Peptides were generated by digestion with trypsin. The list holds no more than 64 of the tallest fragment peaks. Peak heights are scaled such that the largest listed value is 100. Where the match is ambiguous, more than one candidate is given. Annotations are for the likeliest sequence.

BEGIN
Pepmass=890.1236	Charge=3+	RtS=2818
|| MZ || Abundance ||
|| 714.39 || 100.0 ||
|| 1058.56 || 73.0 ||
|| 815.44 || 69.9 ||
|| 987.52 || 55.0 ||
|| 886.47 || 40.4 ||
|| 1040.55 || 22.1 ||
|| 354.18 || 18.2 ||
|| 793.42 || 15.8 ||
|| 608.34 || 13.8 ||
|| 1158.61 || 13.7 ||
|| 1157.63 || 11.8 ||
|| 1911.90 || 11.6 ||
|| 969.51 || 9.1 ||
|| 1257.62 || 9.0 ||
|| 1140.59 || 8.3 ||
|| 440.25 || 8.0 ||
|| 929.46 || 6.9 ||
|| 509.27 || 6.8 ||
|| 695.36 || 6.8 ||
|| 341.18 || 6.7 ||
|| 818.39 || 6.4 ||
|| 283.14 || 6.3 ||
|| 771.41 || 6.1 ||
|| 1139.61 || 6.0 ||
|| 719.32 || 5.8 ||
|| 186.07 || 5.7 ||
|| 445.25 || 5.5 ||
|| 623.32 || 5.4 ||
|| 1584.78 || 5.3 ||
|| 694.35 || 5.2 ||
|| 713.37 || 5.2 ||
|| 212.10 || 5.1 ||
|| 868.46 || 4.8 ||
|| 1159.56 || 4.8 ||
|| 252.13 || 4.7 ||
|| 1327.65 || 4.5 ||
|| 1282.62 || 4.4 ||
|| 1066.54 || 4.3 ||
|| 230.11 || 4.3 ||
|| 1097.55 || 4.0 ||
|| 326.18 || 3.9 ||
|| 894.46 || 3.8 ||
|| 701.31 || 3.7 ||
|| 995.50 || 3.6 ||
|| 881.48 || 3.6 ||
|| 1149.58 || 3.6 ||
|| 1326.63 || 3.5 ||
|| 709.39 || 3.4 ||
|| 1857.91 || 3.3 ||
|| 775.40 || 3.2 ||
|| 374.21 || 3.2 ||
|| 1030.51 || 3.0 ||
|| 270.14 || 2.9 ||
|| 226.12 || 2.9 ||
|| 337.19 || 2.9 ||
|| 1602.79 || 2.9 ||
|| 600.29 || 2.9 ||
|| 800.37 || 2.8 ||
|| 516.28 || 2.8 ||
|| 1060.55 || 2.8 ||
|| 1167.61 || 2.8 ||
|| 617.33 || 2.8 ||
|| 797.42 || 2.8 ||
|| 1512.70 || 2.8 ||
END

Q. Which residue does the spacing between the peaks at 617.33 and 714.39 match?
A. The gap is 97.06, which matches proline (P), residue mass 97.05.

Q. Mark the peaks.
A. y3 +AQR 374.21; y4 +A 445.25; y5 +A 516.28; y6 +T 617.33; y7 +P 714.39; y8 +T 815.44; y9 +A 886.47; y10 +T 987.52; y11 +A 1058.56; y12 +V 1157.63; y16 1602.79; b3 +GQP 283.14; b4 +A 354.18; b7 +PAT 623.32; b8 +A 694.35; b9 +V 793.42; b10 +T 894.46; b11 +T 995.50; b12 +A 1066.54; b13 +T 1167.61; b14 +D 1282.62; y8-H2O 797.42; y9-H2O 868.46; y10-H2O 969.51; y11-H2O 1040.55; y12-H2O 1139.61; y12-NH3 1140.59; y16-H2O 1584.78; y19-H2O 1857.91; y19-H2O++ 929.46; b9-H2O 775.40; b13-H2O 1149.58; a4 326.18; int(TQ-H2O) 212.10; int(QP) 226.12; int(TQ) 230.11; int(PAT-H2O) 252.13; int(PAT) 270.14; int(APAT) 341.18; int(PATAV) 440.25; int(PAPATA) 509.27

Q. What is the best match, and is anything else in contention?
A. GQPAPATAVTTATDTQVATATPTAAAQR 99%

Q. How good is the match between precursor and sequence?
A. The m/z calculates to 890.1227, so the error is +1.0 ppm.

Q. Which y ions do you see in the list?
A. y3, y4, y5, y6, y7, y8, y9, y10, y11, y12 and y16.

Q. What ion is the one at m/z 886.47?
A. The ion observed at m/z 886.47 is y9. It represents the last 9 residues (ATPTAAAQR), charge 1+.